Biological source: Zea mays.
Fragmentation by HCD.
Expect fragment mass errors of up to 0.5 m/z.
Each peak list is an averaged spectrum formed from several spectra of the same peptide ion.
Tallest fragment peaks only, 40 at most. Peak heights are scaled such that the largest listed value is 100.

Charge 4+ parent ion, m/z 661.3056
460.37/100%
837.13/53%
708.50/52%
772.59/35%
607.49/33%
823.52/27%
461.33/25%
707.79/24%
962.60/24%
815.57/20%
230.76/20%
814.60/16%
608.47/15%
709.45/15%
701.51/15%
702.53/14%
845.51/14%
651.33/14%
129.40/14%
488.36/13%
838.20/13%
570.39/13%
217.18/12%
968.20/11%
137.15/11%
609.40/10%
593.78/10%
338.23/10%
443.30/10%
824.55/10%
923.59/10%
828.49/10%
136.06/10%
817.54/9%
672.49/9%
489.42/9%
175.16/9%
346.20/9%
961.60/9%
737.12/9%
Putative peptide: ISHAEAVHPDELDEEFDTFPTSR [very high, 99%]
Intensity explained: 60%
Cleavages seen: 10 of 22
Order not fixed by the main ion series: I1-H3, A4-H8, P9-E11, D13-E14, D17-T18, P20-S22
Identified fragments:
- y1, 175.16
- y4, 460.37
- y4^2, 230.76
- y5, 607.49
- y7, 823.52
- y11^2, 672.49
- b3, 338.23
- b8, 845.51
- b11^2, 593.78
- b14^2, 772.59
- b15^2, 837.13
- y4-17, 443.30
- y6 or b7, 708.50
- y16^2 or b17^2, 968.20
- y4 13C, 461.33
- y5 13C, 608.47
- y7 13C, 824.55